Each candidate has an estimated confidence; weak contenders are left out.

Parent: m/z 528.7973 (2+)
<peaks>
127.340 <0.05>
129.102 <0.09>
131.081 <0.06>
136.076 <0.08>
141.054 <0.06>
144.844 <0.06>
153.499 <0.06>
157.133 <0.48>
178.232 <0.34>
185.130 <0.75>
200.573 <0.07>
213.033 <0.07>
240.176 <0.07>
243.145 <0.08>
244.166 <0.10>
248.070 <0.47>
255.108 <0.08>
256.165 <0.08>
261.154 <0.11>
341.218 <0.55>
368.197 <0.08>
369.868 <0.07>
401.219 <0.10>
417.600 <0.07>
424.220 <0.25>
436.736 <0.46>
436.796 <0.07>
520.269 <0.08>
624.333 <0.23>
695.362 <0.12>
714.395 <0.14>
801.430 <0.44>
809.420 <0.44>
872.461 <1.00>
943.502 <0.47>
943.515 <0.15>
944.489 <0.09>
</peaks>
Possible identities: {"LAASMNKPPK": 0.99}
Elemental formula: C46H81N13O13S | Precursor error: +0.3 ppm | Matched intensity: 59% | Cleavages seen: 6 of 9 | Precursor neutral mass: 1055.580 Da
Identified fragments: 244.166 y2, 341.218 y3, 714.395 y6, 801.430 y7, 401.219 y7++, 872.461 y8, 436.736 y8++, 943.502 y9, 185.130 b2, 256.165 b3, 129.102 y1-H2O, 157.133 a2, 243.145 internal NK

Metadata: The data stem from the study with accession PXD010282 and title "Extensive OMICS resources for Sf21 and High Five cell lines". The study covers Spodoptera frugiperda and Trichoplusia ni. Sample details: strain: High Five; material: cells; extract: tryptic peptides, high pH reversed-phase prefractionated; method: MaxQuant Andromeda peak list, HCD FTMS. Digestion protease: trypsin. Charge deconvolution was applied to those fragments whose charge was readable.